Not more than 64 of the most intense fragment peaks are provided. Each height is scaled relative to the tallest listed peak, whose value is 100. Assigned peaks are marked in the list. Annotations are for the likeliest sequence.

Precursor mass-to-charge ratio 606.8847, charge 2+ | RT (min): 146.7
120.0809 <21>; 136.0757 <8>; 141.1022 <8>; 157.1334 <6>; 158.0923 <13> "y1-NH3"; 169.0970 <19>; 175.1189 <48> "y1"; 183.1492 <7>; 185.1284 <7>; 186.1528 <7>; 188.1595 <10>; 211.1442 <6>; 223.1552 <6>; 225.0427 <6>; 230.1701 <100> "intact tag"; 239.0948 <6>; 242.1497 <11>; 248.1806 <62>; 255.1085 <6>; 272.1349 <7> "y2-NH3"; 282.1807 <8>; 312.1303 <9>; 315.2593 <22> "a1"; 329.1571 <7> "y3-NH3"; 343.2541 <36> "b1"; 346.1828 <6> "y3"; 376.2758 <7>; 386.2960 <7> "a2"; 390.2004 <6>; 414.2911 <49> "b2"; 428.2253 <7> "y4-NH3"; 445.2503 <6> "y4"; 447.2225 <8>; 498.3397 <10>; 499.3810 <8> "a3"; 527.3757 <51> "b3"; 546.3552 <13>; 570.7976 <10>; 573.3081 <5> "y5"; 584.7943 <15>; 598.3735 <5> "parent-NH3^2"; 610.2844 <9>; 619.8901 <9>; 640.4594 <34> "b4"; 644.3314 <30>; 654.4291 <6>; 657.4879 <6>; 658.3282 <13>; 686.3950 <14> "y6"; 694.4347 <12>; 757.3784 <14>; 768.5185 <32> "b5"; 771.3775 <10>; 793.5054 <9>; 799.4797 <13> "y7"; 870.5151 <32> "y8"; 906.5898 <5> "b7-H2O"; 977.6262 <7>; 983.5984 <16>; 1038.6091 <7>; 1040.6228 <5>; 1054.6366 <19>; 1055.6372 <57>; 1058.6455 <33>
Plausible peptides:
#1 [+229.1629]-LAILQVGNR (0.99)
Elemental formula: C51[13C]4H98N15[15N]O14; Monoisotopic mass: 1211.7553 Da; Intensity explained: 48%; Bonds covered: 7 of 8; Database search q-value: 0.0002; Protein match: C-1-tetrahydrofolate synthase, cytoplasmic (MTHFD1, P11586); Protein's organism: Homo sapiens; Order taken from the database: G7-N8

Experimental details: Biological source: Homo sapiens. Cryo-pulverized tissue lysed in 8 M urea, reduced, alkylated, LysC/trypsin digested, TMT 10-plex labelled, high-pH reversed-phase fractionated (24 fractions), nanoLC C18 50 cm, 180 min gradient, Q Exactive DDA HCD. Experimental condition: material: lung tissue; clinical group: never-smoker lung adenocarcinoma without EGFR or ALK alteration; extract: tryptic peptides, high-pH reversed-phase fraction, global proteome; fraction: 4. enzyme=trypsin. Setup: Q Exactive, HCD.